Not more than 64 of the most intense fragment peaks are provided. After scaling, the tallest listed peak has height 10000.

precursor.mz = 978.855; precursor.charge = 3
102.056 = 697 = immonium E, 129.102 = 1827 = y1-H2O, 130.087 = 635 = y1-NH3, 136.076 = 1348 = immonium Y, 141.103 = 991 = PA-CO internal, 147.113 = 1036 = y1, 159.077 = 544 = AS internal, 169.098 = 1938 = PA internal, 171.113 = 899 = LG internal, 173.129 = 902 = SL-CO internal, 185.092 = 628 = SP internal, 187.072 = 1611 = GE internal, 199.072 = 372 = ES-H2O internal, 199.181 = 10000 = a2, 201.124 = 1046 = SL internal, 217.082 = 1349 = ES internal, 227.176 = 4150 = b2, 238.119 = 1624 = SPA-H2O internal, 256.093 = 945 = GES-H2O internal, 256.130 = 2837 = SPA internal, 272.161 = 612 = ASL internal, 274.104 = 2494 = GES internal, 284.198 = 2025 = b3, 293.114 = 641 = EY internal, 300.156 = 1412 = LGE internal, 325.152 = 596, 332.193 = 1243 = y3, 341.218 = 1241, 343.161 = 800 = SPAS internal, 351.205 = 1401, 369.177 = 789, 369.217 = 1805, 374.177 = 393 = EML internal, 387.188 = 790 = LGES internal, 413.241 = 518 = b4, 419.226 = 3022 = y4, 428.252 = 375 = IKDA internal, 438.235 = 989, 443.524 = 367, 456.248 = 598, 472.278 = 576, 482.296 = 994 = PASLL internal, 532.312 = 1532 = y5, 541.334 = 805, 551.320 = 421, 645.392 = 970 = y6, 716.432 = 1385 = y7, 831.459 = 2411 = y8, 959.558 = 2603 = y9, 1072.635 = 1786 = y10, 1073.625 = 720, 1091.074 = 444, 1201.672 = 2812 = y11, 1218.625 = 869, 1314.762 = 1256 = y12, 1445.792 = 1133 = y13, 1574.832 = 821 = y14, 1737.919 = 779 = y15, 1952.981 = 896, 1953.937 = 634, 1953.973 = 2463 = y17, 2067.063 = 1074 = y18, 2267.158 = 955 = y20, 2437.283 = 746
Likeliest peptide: ILGESPASLLSEYEMLEIKDALLSGQK (confident, 99%)
Elemental formula: C130H216N30O44S
Monoisotopic mass: 2933.5307 Da
Share of listed intensity explained: 84%
Backbone bonds with an ion: 20 of 26
Precursor neutral mass: 2933.543 Da
Order not fixed by the main ion series: S5-A7, S8-L9, S11-E12, G25-Q26

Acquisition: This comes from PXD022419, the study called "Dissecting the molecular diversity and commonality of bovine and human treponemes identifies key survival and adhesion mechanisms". Sample details: material: cell pellet. Proteolysis: trypsin. MS used: Q Exactive.